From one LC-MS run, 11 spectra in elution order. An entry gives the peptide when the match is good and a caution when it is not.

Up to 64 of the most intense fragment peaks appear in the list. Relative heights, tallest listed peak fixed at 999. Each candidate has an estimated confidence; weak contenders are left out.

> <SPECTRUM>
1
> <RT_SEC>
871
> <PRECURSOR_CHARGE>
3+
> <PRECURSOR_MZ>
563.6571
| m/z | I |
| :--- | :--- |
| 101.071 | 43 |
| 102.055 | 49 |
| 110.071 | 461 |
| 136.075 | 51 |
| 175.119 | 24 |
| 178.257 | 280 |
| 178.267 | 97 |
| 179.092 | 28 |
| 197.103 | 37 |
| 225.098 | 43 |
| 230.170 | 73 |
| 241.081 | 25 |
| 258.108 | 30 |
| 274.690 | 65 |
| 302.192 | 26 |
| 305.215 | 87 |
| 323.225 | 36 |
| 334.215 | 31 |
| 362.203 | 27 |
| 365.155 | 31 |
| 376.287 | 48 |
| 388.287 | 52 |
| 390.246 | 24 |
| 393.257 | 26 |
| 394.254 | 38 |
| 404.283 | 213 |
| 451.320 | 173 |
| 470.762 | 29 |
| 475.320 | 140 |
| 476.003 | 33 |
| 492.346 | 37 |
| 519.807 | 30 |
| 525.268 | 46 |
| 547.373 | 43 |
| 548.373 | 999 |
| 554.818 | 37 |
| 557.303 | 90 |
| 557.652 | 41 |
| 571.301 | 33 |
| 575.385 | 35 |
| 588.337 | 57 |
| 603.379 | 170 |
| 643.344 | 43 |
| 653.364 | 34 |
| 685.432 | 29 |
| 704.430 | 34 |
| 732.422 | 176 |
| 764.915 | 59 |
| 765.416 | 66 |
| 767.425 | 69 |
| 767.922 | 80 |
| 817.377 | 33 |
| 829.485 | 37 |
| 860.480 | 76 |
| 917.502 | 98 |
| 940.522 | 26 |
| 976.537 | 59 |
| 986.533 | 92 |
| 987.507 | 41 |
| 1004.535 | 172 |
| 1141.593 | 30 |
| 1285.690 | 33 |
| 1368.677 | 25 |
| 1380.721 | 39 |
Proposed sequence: [+304.2071]-VAQEQGSHPK[+304.2071] (99%)
PTMs: a TMTpro tag on the N-terminus and a TMTpro tag on K10
Elemental formula: C61[13C]14H123N17[15N]4O22
Explained intensity: 67%
Protein: Myosin-14 (Myh14, Q6URW6)
Species: Mus musculus
Ion assignments:
548.37,y(2)+
110.07,Imm-H
404.28,b(1)+
732.42,b(4)+
451.32,y(1)+
1004.54,b(7)+
603.38,b(3)+
475.32,b(2)+
917.50,b(6)+
305.22,cleaved tag
860.48,b(5)+
274.69,y(2)++
976.54,a(7)+
102.06,Imm-E
376.29,a(1)+
643.34,y(9)++
101.07,Imm-Q
225.10,int SH
557.65,p-H2O+++
987.51,b(7)-NH3+
829.49,y(5)+
197.10,int SH-CO
575.39,a(3)+
704.43,a(4)+
571.30,b(8)++
1285.69,y(9)+
258.11,int QE
1141.59,b(8)+
470.76,y(6)-NH3++
685.43,y(3)+
940.52,y(6)-NH3+

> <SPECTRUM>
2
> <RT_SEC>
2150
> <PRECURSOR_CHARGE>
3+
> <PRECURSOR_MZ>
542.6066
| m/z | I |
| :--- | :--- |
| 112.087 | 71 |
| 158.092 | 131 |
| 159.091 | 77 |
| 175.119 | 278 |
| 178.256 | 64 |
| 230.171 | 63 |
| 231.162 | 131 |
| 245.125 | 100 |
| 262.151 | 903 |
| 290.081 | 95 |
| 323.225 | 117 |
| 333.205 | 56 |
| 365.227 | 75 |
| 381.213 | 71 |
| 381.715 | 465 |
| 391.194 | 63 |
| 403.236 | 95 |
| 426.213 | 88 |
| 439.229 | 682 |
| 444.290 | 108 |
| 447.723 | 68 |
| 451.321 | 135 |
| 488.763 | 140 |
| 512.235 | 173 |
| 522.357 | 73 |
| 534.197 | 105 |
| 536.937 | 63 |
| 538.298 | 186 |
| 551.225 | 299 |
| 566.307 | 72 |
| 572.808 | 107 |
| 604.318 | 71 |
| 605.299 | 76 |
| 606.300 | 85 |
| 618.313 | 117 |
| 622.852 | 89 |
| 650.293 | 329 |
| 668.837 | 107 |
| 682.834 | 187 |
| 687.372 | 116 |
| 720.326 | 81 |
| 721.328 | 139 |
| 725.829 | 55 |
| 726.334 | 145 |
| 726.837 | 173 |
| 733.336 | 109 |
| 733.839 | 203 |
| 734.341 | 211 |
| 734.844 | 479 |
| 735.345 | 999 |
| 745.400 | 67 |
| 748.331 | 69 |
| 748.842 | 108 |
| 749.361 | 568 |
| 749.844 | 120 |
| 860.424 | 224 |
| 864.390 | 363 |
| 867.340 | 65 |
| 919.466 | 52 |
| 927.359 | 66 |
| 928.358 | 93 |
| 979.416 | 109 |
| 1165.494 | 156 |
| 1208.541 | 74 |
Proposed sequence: [+304.2071]-RWDDVVC[+57.0215]ESR (99%)
PTMs: a TMTpro tag on the N-terminus and carbamidomethylation on C7
Elemental formula: C62[13C]7H109N19[15N]2O22S
Explained intensity: 53%
Protein: Laminin subunit beta-2 (Lamb2, Q61292)
Species: Mus musculus
Ion assignments:
262.15,y(2)+
439.23,b(4)++
749.36,y(6)+
381.72,b(3)++
864.39,y(7)+
650.29,y(5)+
551.23,y(4)+
175.12,y(1)+
860.42,b(4)-NH3+
682.83,b(8)++
538.30,b(6)++
1165.49,y(9)+
488.76,b(5)++
231.16,b(1)++
158.09,y(1)-NH3+
618.31,b(7)++
979.42,y(8)+
534.20,y(4)-NH3+
245.13,y(2)-NH3+
290.08,int C[+57.0215]E
159.09,Imm-W
112.09,Imm-R-NH3
745.40,b(3)-NH3+
391.19,y(3)+

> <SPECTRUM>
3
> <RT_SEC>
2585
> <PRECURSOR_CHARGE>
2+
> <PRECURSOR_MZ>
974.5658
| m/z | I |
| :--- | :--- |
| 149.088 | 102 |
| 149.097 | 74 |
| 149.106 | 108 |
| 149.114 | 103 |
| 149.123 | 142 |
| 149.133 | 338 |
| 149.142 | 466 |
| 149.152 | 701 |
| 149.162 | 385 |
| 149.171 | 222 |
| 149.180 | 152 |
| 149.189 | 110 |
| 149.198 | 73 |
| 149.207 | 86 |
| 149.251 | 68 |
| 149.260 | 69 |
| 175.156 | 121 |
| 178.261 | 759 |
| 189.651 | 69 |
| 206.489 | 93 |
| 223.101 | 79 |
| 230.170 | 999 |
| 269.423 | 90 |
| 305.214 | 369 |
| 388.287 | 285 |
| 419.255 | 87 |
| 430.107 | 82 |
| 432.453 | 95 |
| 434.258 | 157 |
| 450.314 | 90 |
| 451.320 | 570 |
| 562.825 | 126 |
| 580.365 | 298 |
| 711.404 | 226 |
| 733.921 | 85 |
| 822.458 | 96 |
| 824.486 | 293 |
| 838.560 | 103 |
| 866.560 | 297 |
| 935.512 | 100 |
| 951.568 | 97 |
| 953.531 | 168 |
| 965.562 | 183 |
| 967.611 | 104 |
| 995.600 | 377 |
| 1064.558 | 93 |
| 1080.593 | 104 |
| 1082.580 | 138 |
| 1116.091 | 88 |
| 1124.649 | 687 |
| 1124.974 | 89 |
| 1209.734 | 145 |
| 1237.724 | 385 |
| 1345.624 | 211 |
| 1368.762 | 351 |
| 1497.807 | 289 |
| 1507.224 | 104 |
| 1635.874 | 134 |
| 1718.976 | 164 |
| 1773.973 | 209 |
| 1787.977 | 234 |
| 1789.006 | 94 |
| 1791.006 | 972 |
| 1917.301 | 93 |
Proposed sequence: [+304.2071]-EK[+304.2071]EELMEK[+304.2071] (99%)
PTMs: a TMTpro tag on the N-terminus, a TMTpro tag on K2 and a TMTpro tag on K8
Elemental formula: C67[13C]21H149N13[15N]6O26S
Explained intensity: 38%
Protein: Moesin (Msn, P26041)
Species: Mus musculus
Ion assignments:
1124.65,b(4)+
451.32,y(1)+
1237.72,b(5)+
995.60,b(3)+
305.21,cleaved tag
1368.76,b(6)+
580.37,y(2)+
866.56,b(2)+
824.49,y(4)+
1497.81,b(7)+
711.40,y(3)+
965.56,p-H2O++
953.53,y(5)+
434.26,b(1)+
1209.73,a(5)+
1082.58,y(6)+
562.83,b(4)++
967.61,a(3)+
838.56,a(2)+
935.51,y(5)-H2O+
1064.56,y(6)-H2O+

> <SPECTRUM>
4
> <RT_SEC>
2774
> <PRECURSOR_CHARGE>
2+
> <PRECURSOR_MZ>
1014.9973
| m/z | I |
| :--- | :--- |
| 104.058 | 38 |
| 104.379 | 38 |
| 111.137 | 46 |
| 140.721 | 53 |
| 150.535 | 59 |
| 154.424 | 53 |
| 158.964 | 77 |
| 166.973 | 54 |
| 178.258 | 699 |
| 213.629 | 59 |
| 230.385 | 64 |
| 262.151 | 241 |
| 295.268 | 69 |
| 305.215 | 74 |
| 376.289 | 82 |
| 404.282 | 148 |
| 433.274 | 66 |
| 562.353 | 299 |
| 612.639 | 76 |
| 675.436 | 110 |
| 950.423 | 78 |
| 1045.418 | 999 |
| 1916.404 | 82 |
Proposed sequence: [+304.2071]-VASLPPDPC[+57.0215]GPC[+57.0215]PDSR (90%)
PTMs: a TMTpro tag on the N-terminus, carbamidomethylation on C9 and carbamidomethylation on C12
Elemental formula: C79[13C]7H138N22[15N]2O28S2
Explained intensity: 55%
Protein: ADAMTS-like 5 (Adamtsl5, D3Z689)
Species: Mus musculus
Ion assignments:
1045.42,y(9)+
562.35,b(3)+
262.15,y(2)+
404.28,b(1)+
675.44,b(4)+
376.29,a(1)+
305.22,cleaved tag

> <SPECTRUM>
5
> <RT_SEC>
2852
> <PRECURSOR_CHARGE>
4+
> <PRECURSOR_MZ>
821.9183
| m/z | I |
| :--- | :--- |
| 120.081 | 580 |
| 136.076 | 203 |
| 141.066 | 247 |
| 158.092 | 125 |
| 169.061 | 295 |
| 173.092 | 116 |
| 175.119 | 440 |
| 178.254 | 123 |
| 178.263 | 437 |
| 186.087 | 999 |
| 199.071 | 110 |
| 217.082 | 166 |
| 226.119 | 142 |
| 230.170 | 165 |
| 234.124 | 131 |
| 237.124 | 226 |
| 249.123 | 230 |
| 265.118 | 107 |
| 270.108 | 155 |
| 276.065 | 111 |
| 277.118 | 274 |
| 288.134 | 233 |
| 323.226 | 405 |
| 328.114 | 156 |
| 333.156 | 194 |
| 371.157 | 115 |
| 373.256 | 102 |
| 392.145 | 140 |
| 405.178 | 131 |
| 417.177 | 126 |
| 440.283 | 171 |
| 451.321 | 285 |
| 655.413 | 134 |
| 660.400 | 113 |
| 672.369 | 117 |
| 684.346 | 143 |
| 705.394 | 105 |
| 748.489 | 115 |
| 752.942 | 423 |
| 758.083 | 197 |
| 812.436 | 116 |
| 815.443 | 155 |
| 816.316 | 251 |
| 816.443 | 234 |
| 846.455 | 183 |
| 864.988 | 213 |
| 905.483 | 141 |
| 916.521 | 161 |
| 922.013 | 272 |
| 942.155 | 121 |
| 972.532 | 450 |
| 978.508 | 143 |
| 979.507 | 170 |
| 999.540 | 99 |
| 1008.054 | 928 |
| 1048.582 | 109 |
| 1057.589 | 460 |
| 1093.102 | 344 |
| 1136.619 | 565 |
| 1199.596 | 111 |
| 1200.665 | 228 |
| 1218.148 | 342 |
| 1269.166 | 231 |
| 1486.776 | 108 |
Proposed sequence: [+304.2071]-ANFEDTATYSAVATNSHGQVSTNAAVVVR (60%)
Ion assignments:
120.08,Imm-F
175.12,y(1)+
1200.67,y(12)+
136.08,Imm-Y
916.52,y(9)+
905.48,y(18)++
158.09,y(1)-NH3+
373.26,y(3)+

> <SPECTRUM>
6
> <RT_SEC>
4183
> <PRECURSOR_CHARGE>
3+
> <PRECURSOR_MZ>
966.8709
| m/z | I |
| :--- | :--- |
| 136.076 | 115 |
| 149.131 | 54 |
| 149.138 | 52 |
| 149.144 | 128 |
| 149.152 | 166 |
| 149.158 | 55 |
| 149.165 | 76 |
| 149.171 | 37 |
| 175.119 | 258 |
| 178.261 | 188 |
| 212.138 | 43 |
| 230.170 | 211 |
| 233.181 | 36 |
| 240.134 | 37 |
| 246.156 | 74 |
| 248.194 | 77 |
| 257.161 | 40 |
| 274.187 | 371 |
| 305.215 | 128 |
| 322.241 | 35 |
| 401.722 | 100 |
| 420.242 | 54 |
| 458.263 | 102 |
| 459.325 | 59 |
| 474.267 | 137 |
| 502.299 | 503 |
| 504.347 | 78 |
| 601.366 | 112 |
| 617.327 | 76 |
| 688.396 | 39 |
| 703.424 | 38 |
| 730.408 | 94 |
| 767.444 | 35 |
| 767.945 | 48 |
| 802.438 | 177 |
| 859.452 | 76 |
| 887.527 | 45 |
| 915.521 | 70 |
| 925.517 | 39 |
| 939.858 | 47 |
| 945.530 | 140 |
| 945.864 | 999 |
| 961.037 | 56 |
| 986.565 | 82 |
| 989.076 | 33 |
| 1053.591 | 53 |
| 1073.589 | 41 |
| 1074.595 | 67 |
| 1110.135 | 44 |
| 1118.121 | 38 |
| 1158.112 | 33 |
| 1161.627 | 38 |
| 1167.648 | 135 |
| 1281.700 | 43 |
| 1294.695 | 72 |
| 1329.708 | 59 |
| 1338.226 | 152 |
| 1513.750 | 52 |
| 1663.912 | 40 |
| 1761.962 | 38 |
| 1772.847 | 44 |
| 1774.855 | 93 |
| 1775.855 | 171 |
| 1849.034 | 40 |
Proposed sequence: [+304.2071]-M[+15.9949]VNSNLASVEELK[+304.2071]EIDVEVR (90%)
PTMs: a TMTpro tag on the N-terminus, oxidation on M1 and a TMTpro tag on K13
Elemental formula: C112[13C]14H214N28[15N]4O42S
Explained intensity: 35%
Protein: Pyruvate dehydrogenase E1 component subunit alpha, somatic form, mitochondrial (Pdha1, P35486)
Species: Mus musculus
Ion assignments:
502.30,y(4)+
274.19,y(2)+
175.12,y(1)+
802.44,b(5)-CH4SO+
945.53,p-CH4SO+++
305.22,cleaved tag
601.37,b(3)-CH4SO+
730.41,y(6)+
986.57,b(7)-CH4SO+
859.45,y(7)+
617.33,y(5)+
915.52,b(6)-CH4SO+
767.95,y(10)++ 13C
1073.59,b(8)-CH4SO+
257.16,y(2)-NH3+
1849.03,y(13)+
688.40,b(4)-CH4SO+
767.44,y(10)++

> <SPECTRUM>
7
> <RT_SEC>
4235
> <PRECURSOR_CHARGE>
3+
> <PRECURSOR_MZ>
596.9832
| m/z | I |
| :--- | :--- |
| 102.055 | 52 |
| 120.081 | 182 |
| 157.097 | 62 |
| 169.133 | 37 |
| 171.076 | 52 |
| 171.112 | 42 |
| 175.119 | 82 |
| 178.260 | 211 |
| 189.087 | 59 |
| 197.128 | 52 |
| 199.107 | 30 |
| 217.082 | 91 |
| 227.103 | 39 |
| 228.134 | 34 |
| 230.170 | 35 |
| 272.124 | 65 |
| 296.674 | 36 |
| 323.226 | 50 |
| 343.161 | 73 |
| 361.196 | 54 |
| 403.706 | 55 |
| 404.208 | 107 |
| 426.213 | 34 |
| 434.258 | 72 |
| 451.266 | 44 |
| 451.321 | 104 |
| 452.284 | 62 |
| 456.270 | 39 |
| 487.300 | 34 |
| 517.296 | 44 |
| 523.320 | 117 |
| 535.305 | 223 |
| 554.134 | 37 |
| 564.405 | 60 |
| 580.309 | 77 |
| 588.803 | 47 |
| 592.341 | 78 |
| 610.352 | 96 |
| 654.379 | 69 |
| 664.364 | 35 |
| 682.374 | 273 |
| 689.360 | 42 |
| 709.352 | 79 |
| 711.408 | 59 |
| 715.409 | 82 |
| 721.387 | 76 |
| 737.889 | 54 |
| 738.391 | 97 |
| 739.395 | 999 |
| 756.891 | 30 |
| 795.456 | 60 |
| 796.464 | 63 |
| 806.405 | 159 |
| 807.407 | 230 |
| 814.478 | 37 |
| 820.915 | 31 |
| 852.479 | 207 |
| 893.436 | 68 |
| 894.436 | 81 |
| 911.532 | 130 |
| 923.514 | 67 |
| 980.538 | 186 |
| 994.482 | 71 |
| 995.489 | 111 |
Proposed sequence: [+304.2071]-ETFLTSPEELYR (99%)
PTMs: a TMTpro tag on the N-terminus
Elemental formula: C75[13C]7H126N16[15N]2O26
Explained intensity: 27%
Protein: Activator of 90 kDa heat shock protein ATPase homolog 1 (Ahsa1, Q8BK64)
Species: Mus musculus
Ion assignments:
682.37,b(3)+
535.31,b(2)+
120.08,Imm-F
806.41,y(6)+
175.12,y(1)+
709.35,y(5)+
580.31,y(4)+
434.26,b(1)+
994.48,y(8)+
654.38,a(3)+
893.44,y(7)+
795.46,b(4)+
403.71,y(6)++
102.06,Imm-E
451.27,y(3)+
517.30,b(2)-H2O+
664.36,b(3)-H2O+

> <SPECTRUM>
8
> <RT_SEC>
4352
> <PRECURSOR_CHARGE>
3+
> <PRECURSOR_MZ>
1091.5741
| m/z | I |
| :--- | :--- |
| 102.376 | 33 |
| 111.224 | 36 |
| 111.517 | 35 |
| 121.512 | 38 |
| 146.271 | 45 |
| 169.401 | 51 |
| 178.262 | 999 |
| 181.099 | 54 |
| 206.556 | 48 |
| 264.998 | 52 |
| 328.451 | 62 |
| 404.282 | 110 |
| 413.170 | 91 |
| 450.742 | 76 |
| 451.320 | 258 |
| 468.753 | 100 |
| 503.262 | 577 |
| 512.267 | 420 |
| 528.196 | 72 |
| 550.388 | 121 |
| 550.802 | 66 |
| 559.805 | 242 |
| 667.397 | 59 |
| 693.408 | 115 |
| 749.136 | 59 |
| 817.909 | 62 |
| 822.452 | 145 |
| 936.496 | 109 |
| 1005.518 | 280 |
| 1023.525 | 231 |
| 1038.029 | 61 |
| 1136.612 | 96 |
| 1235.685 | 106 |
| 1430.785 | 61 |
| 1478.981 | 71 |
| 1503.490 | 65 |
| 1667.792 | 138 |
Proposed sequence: [+304.2071]-VSTTENSLVALSVPAEDDTC[+57.0215]NSQVK[+304.2071] (90%)
PTMs: a TMTpro tag on the N-terminus, carbamidomethylation on C20 and a TMTpro tag on K25
Elemental formula: C125[13C]14H232N32[15N]4O51S
Explained intensity: 34%
Protein: LIM domain and actin-binding protein 1 (Lima1, Q9ERG0)
Species: Mus musculus
Ion assignments:
1005.52,b(7)-H2O+
451.32,y(1)+
1023.53,b(7)+
822.45,b(5)+
1667.79,y(12)+
550.39,y(2)+
693.41,b(4)+
404.28,b(1)+
936.50,b(6)+
1235.69,b(9)+
1136.61,b(8)+
528.20,int PAEDD

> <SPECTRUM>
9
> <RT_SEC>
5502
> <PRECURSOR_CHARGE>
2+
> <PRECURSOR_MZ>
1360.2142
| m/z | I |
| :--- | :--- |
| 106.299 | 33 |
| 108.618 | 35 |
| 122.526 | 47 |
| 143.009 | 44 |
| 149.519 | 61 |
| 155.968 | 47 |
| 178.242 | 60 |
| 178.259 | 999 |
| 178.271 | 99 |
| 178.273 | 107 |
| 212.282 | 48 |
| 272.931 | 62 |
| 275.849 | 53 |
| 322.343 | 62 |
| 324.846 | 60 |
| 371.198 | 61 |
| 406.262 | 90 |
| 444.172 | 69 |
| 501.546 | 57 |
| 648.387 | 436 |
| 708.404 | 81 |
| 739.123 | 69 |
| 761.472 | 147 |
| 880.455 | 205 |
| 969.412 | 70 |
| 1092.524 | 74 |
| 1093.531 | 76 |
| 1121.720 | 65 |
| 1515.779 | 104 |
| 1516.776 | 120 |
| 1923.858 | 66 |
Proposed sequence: [+304.2071]-TLEIPGSSDPNIVPDGDFSSLVR (90%)
PTMs: a TMTpro tag on the N-terminus
Elemental formula: C113[13C]7H192N28[15N]2O41
Explained intensity: 39%
Protein: Complement C4-B (C4b, P01029)
Species: Mus musculus
Ion assignments:
648.39,b(3)+
880.46,y(8)+
761.47,b(4)+
1516.78,y(14)+ 13C
1515.78,y(14)+
406.26,b(1)+
708.40,y(6)+
1093.53,y(10)+ 13C
1092.52,y(10)+
444.17,int PGSSD

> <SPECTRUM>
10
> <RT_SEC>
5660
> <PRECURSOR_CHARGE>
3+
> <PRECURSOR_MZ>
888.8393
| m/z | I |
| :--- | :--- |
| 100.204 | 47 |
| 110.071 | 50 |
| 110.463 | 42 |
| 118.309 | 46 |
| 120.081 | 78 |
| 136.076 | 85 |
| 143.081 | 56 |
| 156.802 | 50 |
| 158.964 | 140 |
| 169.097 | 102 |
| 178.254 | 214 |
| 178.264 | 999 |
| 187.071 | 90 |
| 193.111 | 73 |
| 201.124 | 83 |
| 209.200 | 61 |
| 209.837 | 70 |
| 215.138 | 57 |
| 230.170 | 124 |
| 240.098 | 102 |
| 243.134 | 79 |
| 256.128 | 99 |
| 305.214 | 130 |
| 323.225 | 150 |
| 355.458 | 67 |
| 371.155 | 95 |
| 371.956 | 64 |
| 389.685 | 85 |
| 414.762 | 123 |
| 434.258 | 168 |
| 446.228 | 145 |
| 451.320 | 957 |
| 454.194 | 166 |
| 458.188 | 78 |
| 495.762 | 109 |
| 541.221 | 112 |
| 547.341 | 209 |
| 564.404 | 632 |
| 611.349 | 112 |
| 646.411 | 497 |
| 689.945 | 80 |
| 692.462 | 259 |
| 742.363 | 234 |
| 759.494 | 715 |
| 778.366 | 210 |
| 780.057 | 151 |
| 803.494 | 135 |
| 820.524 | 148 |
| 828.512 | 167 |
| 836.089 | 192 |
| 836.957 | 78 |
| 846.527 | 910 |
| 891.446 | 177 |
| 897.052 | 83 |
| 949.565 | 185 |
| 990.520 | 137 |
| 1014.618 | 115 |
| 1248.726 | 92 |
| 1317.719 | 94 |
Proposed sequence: [+304.2071]-EIVISPASDTVGELEQQLK[+304.2071] (99%)
PTMs: a TMTpro tag on the N-terminus and a TMTpro tag on K19
Elemental formula: C105[13C]14H200N24[15N]4O39
Explained intensity: 55%
Protein: Protein Hook homolog 1 (Hook1, Q8BIL5)
Species: Mus musculus
Ion assignments:
451.32,y(1)+
846.53,b(5)+
759.49,b(4)+
564.40,y(2)+
646.41,b(3)+
692.46,y(3)+
547.34,b(2)+
949.57,y(5)+
434.26,b(1)+
828.51,b(5)-H2O+
820.52,y(4)+
803.49,y(4)-NH3+
305.21,cleaved tag
1014.62,b(7)+
169.10,int PA
256.13,int SPA
371.16,int PASD
1317.72,b(10)+
187.07,int GE
201.12,int IS
243.13,int EL
215.14,int EL-CO

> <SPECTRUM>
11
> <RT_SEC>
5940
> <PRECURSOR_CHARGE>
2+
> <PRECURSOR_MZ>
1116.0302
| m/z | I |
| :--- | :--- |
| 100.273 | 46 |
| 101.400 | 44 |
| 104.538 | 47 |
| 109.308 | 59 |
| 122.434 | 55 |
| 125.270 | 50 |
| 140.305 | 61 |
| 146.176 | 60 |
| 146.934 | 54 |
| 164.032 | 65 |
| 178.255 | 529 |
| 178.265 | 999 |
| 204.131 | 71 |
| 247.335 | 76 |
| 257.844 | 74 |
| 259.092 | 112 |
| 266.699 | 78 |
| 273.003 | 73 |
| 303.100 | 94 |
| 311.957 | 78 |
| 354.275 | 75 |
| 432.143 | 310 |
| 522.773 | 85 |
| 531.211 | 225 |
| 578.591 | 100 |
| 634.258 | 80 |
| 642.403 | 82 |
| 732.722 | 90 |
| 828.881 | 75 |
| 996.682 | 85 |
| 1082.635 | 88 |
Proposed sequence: [+42.0106]-MEEVVAEELDDEEQLVRR (60%)
Ion assignments:
432.14,b(3)+
531.21,b(4)+
303.10,b(2)+

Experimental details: The sample comes from Mus musculus. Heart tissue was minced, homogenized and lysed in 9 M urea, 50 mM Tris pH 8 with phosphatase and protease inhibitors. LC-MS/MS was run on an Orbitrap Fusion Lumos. The sample: material: heart. The peptides come from proteins digested with trypsin. Spectra were acquired by HCD fragmentation; the instrument was Orbitrap Fusion Lumos.